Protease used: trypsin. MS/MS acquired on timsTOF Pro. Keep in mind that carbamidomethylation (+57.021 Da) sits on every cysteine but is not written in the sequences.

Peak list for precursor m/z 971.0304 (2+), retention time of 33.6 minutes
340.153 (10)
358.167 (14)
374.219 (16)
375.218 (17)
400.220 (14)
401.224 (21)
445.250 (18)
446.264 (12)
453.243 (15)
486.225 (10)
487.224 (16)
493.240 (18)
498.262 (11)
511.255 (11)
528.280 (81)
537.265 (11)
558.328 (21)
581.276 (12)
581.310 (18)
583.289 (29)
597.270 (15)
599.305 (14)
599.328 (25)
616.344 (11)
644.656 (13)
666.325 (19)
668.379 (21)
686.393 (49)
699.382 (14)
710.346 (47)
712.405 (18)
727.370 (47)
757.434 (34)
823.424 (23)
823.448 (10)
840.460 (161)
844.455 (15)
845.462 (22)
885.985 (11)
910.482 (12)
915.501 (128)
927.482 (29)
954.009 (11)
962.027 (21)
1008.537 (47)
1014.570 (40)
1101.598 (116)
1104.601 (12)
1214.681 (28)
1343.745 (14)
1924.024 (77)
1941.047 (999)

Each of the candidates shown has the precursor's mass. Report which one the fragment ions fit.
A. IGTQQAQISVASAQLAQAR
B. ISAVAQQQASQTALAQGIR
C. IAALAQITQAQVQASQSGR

A, which is IGTQQAQISVASAQLAQAR. Matches among the b and y ions: 17 for A, 0 for B and 0 for C.

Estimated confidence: confident, 99%
Fragment annotation: 1941.047: p, 840.460: b8, 915.501: y9, 1101.598: y11, 528.280: b5, 686.393: y6, 710.346: b7-NH3, 1008.537: b10-H2O, 727.370: b7, 1014.570: y10, 757.434: y7, 927.482: b9, 1214.681: y12, 599.328: y12-NH3++, 823.424: b8-NH3, 962.027: p-H2O++, 558.328: y5, 581.310: b6-H2O, 445.250: y4, 374.219: y3, 844.455: y8, 400.220: b4, 599.305: b6, 511.255: b5-NH3, 885.985: y17++